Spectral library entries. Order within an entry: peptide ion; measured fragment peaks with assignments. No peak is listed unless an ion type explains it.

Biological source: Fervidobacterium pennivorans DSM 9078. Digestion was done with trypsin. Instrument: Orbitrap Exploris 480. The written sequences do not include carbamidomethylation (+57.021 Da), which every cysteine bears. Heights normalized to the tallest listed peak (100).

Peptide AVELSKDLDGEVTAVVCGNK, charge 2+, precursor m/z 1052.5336
{129.102, 57}(y1-H2O) {143.118, 40}(a2) {147.113, 12}(y1)
{171.113, 74}(b2) {216.134, 28}(int SK) {261.155, 17}(y2)
{272.160, 7}(a3) {300.155, 94}(b3) {318.177, 34}(y3)
{329.219, 7}(int LSK) {332.101, 7}(int CGN) {387.189, 8}(int GEVT)
{413.240, 24}(b4) {444.245, 7}(int LSKD) {461.179, 12}(y4-NH3)
{478.207, 100}(y4) {500.272, 19}(b5) {560.253, 7}(y5-NH3)
{577.275, 83}(y5) {628.367, 7}(b6) {670.345, 9}(b13-H2O^2)
{676.344, 34}(y6) {705.861, 7}(b14-H2O^2) {725.384, 10}(b7-H2O)
{743.392, 43}(b7) {747.380, 30}(y7) {802.899, 18}(y15^2)
{846.413, 17}(y16^2) {848.429, 46}(y8) {856.478, 25}(b8)
{902.959, 15}(y17^2) {947.500, 27}(y9) {967.477, 18}(y18^2)
{971.504, 42}(b9) {1028.528, 10}(b10) {1076.537, 8}(y10)
{1133.561, 67}(y11) {1157.567, 15}(b11) {1248.588, 49}(y12)
{1256.640, 14}(b12) {1357.683, 8}(b13) {1361.674, 33}(y13)
{1428.721, 13}(b14) {1476.701, 61}(y14) {1527.794, 18}(b15)
{1604.793, 22}(y15) {1626.867, 10}(b16) {1691.837, 30}(y16)
Confidence in the match: 99%

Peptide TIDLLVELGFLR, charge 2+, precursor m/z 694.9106
{120.081, 62}(imm F) {143.118, 12}(int LG-CO) {158.092, 7}(y1-NH3)
{171.113, 11}(int LG) {175.119, 29}(y1) {185.164, 12}(int LV-CO)
{187.144, 100}(a2) {197.127, 14}(b2-H2O) {199.180, 14}(int LL-CO)
{201.123, 24}(int ID-CO) {213.160, 8}(int LV) {215.139, 52}(b2)
{227.176, 11}(int LL) {229.118, 19}(int ID) {243.134, 8}(int EL)
{312.156, 8}(b3-H2O) {318.180, 8}(int LGF) {330.165, 56}(b3)
{342.205, 12}(int IDL) {415.253, 7}(a4) {425.240, 12}(b4-H2O)
{443.250, 15}(b4) {492.294, 17}(y4) {605.381, 18}(y5)
{734.417, 38}(y6) {833.486, 64}(y7) {946.568, 44}(y8)
{1059.653, 18}(y9) {1174.680, 64}(y10)
Confidence in the match: 99%